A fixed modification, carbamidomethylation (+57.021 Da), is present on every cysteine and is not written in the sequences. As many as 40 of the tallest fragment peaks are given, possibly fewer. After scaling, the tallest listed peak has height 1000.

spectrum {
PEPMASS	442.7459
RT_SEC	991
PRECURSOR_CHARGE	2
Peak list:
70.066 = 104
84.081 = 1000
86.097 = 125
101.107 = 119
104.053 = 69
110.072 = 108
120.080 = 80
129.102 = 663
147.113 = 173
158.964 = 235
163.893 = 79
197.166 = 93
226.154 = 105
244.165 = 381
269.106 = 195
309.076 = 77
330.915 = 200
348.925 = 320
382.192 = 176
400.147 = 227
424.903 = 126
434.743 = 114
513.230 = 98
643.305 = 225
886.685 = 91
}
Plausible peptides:
1) KIMHMPK	0.95
Mods: none | Chemical formula: C39H69N11O8S2 | Calculated monoisotopic mass: 883.4772 Da | Precursor error: +0.1 ppm | Share of listed intensity explained: 69% | Backbone bonds with an ion: 3 of 6 | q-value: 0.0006 | From protein: Aspartate-semialdehyde dehydrogenase (asd, A0ABM5LWQ0) | Protein positions: 228-234 | Precursor neutral mass: 883.477 Da | Stretches of unproven order: K1-I2, M3-M5
Marked peaks:
70.07	imm P
84.08	imm K-NH3
86.10	imm L/I
101.11	a1
104.05	imm M
110.07	imm H
129.10	y1-H2O
147.11	y1
226.15	y2-H2O
244.17	y2
382.19	int(IMH)
400.15	int(MHM)
513.23	int(IMHM)
643.31	y5

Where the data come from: Species of origin: Bacillus atrophaeus ATCC 9372. Sample conditions: strain: ATCC 9372; material: spores; extract: SDS-PAGE single band, trypsin digest. Protease for the digest: trypsin. Mass spectrometer used: Q Exactive HF.